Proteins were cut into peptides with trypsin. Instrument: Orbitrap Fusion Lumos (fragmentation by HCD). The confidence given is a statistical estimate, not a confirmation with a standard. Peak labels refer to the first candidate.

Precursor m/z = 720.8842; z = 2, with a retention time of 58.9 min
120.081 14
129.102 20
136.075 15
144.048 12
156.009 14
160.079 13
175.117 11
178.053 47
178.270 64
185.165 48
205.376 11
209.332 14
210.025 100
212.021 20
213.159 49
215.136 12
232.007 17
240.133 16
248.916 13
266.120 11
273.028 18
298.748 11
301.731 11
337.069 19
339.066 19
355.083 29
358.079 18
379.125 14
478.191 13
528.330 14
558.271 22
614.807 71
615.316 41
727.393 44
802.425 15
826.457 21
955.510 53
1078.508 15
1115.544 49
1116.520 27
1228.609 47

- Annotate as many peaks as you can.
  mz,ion
175.117,y1+
727.393,y5+
826.457,y6+
955.510,y7+
1115.544,y8+
558.271,y8++
1228.609,y9+
614.807,y9++
213.159,b2+
615.316,b5+
185.165,a2+
120.081,imm(F)
136.075,imm(Y)

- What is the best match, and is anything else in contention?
  LVLC(+57.02)EVFKYNR
Posterior probability: 0.99

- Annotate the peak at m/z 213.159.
  The identity of the m/z 213.159 peak is b2+: the first 2 residues (LV), charge 1+.